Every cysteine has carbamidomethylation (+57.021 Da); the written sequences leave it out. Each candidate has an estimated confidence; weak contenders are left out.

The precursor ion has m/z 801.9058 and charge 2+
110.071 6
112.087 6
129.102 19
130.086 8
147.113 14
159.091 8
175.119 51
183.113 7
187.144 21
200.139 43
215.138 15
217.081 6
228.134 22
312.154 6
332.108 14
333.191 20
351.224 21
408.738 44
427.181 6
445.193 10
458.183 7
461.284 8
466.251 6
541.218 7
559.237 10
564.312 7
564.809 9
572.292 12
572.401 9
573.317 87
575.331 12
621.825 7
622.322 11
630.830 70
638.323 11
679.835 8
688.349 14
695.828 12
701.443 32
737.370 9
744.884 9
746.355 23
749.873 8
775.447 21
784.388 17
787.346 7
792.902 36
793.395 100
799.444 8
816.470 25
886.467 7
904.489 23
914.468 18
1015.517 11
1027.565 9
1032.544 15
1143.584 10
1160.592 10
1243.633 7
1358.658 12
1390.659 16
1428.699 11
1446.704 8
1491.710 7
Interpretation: NLDDTIDDEKLRR (secure)
PTMs: none
Calculated monoisotopic mass: 1601.8009 Da
Explained intensity: 63%
Backbone bonds with an ion: 10 of 12
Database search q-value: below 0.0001
Protein match: Polyadenylate-binding protein (Pabpc4, Q6PHQ9)
Residues the ladder does not order: K10-R12
Fragment assignments: p-NH3++ = 793.40 | y9++ = 573.32 | y10++ = 630.83 | y1 = 175.12 | y6++ = 408.74 | a2 = 200.14 | p-H2O++ = 792.90 | y5 = 701.44 | y6 = 816.47 | b2 = 228.13 | y7-NH3 = 914.47 | int. DDT = 332.11 | y11++ = 688.35 | y11-NH3 = 1358.66 | y10-NH3++ = 622.32 | b12 = 1428.70 | b5 = 559.24 | y12++ = 744.88 | y9-NH3++ = 564.81 | y4 = 572.40 | y6-NH3 = 799.44 | y11-NH3++ = 679.84 | b7 = 787.35 | y10-H2O++ = 621.83 | y10-NH3 = 1243.63 | y9-H2O++ = 564.31 | b4 = 458.18 | int. DT = 217.08 | y7++ = 466.25 | immonium R-NH3 = 112.09
Probably co-isolated: ITDDQQESLNKWK, 2+, precursor 802.90. Ions: y1 = 147.11 | b2 = 215.14 | y2 = 333.19 | b4 = 445.19 | y3 = 461.28 | y4 = 575.33 | y6 = 775.45 | y7 = 904.49 | y8 = 1032.54 | y11 = 1390.66 | y12 = 1491.71

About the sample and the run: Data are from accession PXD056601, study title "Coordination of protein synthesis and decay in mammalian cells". In terms of species, the sample is from Mus musculus. The protease used was trypsin. Fragmentation by HCD; spectra measured on Orbitrap Exploris 480.